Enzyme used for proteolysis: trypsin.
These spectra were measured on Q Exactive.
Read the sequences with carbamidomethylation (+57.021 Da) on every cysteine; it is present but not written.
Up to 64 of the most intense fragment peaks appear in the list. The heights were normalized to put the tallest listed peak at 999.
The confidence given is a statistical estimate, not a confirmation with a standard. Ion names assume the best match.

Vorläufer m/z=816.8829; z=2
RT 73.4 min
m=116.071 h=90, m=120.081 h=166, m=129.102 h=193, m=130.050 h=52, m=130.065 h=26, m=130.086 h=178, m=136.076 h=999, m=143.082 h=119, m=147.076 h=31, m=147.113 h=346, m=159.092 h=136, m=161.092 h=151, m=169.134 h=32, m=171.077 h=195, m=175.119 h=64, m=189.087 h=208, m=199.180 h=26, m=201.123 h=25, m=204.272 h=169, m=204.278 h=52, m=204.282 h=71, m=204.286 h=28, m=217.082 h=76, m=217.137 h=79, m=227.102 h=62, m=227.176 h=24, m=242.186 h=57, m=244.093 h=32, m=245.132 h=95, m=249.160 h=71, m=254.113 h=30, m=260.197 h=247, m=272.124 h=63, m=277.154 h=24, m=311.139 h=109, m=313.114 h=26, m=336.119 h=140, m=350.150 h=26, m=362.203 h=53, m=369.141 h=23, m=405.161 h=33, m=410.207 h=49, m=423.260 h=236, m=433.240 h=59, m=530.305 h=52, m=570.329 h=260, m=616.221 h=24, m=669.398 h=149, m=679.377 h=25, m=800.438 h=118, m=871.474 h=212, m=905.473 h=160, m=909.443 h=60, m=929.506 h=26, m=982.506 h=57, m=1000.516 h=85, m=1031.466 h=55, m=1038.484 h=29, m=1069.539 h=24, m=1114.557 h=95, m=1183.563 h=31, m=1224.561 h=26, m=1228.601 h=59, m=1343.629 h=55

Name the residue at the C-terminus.
Residue: lysine (K).

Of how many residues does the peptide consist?
Its length is 14 residues.

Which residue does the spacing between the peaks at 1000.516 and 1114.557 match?
Measured gap 114.041 versus residue mass 114.043: a match to asparagine (N).

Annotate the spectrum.
147.11: y1 +K
260.20: y2 +L
423.26: y3 +Y
570.33: y4 +F
669.40: y5 +V
800.44: y6 +M
871.47: y7 +A
1000.52: y8 +E
1114.56: y9 +N
1228.60: y10 +N
1343.63: y11 +D
189.09: b2 +TS
405.16: b4 +TD
129.10: y1-H2O
130.09: y1-NH3
242.19: y2-H2O
982.51: y8-H2O
171.08: b2-H2O
272.12: b3-H2O
616.22: b6-NH3
161.09: a2
217.08: internal TD
244.09: internal NE
249.16: internal YL-CO
277.15: internal YL
311.14: internal FY
410.21: internal VFY
120.08: imm F
136.08: imm Y

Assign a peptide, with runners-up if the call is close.
TSTDNNEAMVFYLK [99%]
Likely also present: DGYIDYPEFVASQK [z=2] - b3 336.12, y3 362.20, y4 433.24, y6 679.38, y8 905.47, y10 1183.56